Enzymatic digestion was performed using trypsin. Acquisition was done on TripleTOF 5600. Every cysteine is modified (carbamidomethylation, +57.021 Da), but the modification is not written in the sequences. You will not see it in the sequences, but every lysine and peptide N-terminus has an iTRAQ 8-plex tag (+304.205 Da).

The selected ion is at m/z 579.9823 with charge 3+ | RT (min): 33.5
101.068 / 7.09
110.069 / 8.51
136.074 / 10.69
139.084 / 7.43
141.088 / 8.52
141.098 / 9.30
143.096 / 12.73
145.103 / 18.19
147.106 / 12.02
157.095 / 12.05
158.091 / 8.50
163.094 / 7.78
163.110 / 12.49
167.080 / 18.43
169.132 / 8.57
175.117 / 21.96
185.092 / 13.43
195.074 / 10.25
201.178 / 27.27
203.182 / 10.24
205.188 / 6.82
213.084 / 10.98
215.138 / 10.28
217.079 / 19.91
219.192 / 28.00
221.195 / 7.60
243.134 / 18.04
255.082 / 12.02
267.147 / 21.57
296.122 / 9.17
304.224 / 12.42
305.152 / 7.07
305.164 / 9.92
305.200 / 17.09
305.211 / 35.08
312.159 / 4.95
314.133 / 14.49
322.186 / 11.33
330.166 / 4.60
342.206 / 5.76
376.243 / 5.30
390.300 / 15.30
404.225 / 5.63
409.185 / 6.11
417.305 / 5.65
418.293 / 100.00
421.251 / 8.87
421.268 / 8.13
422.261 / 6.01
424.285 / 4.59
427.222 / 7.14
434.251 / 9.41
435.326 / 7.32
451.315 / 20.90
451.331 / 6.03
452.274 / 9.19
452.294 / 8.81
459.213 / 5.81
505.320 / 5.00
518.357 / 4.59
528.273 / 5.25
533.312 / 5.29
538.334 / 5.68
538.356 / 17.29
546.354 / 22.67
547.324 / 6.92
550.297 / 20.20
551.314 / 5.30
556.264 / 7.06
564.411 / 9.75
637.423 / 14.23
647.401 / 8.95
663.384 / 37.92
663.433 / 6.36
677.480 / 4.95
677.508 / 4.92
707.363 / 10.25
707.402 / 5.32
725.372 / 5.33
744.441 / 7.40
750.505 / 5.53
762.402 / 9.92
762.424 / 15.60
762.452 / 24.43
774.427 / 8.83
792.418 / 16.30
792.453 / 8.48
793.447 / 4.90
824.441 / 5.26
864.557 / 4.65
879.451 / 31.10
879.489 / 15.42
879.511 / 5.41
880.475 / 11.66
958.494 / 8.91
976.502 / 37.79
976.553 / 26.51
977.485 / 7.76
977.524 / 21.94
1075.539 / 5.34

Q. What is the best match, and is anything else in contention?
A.
1) LQTDPSELEVFR | confident, 99%

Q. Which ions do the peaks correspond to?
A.
175.12 → y1
322.19 → y2
421.25 → y3
550.30 → y4
663.38 → y5
792.42 → y6
879.45 → y7
976.50 → y8
418.29 → b1
546.35 → b2
647.40 → b3
762.42 → b4
1075.54 → b7
158.09 → y1-NH3
305.16 → y2-NH3
404.23 → y3-NH3
774.43 → y6-H2O
958.49 → y8-H2O
390.30 → a1
518.36 → a2
296.12 → internal TDP-H2O
314.13 → internal TDP
330.17 → internal SEL
305.21 → cleaved tag

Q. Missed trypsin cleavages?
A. No.

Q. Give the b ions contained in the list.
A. b1, b2, b3, b4 and b7.

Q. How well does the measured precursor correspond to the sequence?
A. Since the calculated m/z is 579.9823, the error works out to -0.1 ppm.

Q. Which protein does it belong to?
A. Amidase domain-containing protein (Ahy_A09g044579, A0A445BKB2), residues 380 to 391 (not unique: other genes encoding it, 1).